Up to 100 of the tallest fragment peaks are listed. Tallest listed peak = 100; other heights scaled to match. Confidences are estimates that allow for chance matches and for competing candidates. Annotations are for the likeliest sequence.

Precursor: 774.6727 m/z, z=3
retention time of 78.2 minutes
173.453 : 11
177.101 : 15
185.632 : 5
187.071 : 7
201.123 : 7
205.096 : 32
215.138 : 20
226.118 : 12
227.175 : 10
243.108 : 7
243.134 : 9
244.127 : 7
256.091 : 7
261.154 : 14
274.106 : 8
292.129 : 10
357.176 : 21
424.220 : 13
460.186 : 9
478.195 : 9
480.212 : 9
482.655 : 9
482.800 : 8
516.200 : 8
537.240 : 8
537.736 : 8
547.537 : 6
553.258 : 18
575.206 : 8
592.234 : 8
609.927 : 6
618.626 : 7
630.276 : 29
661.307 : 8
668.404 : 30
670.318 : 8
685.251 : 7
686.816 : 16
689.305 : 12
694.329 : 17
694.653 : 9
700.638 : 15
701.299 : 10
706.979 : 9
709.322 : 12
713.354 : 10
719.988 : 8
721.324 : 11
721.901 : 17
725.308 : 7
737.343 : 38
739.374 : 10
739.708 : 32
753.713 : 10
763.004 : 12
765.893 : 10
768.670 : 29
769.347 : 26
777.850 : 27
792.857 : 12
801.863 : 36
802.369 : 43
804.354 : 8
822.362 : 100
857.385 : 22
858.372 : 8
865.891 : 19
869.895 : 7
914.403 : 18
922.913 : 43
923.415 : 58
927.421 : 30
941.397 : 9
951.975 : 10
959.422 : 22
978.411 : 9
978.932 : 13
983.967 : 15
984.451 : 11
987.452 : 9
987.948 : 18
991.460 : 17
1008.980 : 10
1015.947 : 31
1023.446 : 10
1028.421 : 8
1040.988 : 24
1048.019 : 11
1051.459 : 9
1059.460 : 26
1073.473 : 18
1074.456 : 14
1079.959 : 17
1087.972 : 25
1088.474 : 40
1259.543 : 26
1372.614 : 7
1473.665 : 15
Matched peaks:
261.15 y2
424.22 y3
553.26 y4
725.31 y6
822.36 y7
959.42 y8
480.21 y8^2+
1073.47 y9
537.24 y9^2+
1259.54 y10
630.28 y10^2+
1372.61 y11
686.82 y11^2+
1473.67 y12
737.34 y12^2+
801.86 y13^2+
865.89 y14^2+
922.91 y15^2+
1015.95 y17^2+
1059.46 y18^2+
1087.97 y19^2+
205.10 b2
292.13 b3
478.20 b5
592.23 b6
244.13 y2-NH3
804.35 y7-H2O
941.40 y8-H2O
792.86 y13-H2O^2+
857.39 y14-NH3^2+
914.40 y15-NH3^2+
978.93 y16-NH3^2+
460.19 b5-H2O
575.21 b6-NH3
177.10 a2
768.67 parent-H2O^3+
187.07 internal GE
215.14 internal TI
243.11 internal NQ
802.37 y13^2+ 13C
923.42 y15^2+ 13C
1088.47 y19^2+ 13C
Peptide: FGSGENQETIWNHPGDEYNK
Confidence: 99%
Mods: none
Calculated monoisotopic mass: 2320.9985 Da
Bonds covered: 16 of 19
Observed mass: 2320.996 Da

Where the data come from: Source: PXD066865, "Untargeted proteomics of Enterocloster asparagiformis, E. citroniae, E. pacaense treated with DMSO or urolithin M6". Conditions of this sample: material: cell lysate; treatment: vehicle (DMSO); time: 4 h. Protease for the digest: trypsin. Instrument | Orbitrap Fusion.